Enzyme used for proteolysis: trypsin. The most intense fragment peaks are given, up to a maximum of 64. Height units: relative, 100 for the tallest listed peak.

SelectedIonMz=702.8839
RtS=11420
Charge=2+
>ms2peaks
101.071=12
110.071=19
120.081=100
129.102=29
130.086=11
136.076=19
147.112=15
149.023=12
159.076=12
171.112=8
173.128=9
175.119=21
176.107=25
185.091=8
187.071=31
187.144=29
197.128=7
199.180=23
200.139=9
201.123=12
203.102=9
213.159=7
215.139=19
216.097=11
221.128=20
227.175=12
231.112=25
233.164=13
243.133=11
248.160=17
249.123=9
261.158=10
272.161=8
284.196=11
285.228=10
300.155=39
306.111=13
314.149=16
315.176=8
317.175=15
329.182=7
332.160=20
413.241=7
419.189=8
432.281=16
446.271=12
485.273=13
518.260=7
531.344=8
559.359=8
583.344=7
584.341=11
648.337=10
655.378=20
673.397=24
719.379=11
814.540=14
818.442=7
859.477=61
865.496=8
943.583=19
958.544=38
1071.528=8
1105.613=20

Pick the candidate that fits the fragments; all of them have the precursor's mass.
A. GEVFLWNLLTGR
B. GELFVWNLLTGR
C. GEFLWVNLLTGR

B, namely GELFVWNLLTGR.

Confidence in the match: 0.99
Peak annotations: 175.119 (y1), 446.271 (y4), 559.359 (y5), 673.397 (y6), 859.477 (y7), 958.544 (y8), 1105.613 (y9), 187.071 (b2), 300.155 (b3), 315.176 (y3-H2O), 159.076 (a2), 272.161 (a3), 120.081 (imm. F)